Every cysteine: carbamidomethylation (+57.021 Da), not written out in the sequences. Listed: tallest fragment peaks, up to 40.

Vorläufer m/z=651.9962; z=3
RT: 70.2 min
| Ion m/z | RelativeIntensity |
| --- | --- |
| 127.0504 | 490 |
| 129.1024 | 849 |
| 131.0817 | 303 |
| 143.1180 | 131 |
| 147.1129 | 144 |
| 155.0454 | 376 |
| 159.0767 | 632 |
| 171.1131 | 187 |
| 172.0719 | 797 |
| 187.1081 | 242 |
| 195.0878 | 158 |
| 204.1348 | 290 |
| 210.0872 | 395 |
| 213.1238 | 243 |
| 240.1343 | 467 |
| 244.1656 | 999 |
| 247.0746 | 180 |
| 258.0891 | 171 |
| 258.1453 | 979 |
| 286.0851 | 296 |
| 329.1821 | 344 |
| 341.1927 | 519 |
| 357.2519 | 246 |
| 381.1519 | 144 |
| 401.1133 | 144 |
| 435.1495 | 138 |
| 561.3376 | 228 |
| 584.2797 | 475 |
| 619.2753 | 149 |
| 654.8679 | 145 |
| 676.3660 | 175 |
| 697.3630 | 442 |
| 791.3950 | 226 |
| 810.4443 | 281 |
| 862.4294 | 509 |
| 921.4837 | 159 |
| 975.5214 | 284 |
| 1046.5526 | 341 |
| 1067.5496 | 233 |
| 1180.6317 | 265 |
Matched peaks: 147.1129 [y1], 204.1348 [y2], 341.1927 [y3], 584.2797 [y5], 697.3630 [y6], 810.4443 [y7], 1067.5496 [y9], 1180.6317 [y10], 654.8679 [y11^2+], 172.0719 [b2], 129.1024 [y1-H2O], 187.1081 [y2-NH3], 921.4837 [y8-NH3], 155.0454 [b2-NH3], 286.0851 [b3-NH3], 401.1133 [b4-NH3], 381.1519 [int NEH]
Top hit: GNMDVEKLEQLINEHGK (near certain)
Modifications: none
Elemental formula: C82H136N24O29S
Calculated monoisotopic mass: 1952.9626 Da
Share of listed intensity explained: 42%
Source protein: Tryptophanase (tnaA, Q73R41)
Position in protein: 157-173
Residues whose order the peaks leave open: G1-N2, M3-E6, E9-Q10, N13-E14
Likely interfering peptide: SAVALADDGFLPK, 2+, precursor 652.35. Ions: 159.0767 [b2], 244.1656 [y2], 258.1453 [b3], 329.1821 [b4], 357.2519 [y3], 561.3376 [y5], 676.3660 [y6], 791.3950 [y7], 862.4294 [y8], 975.5214 [y9], 1046.5526 [y10]

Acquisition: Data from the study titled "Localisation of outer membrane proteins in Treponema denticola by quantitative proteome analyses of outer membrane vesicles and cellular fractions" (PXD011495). Sample from Treponema denticola ATCC 35405. Digested with trypsin. The instrument in this experiment was Q Exactive; ions were fragmented by HCD.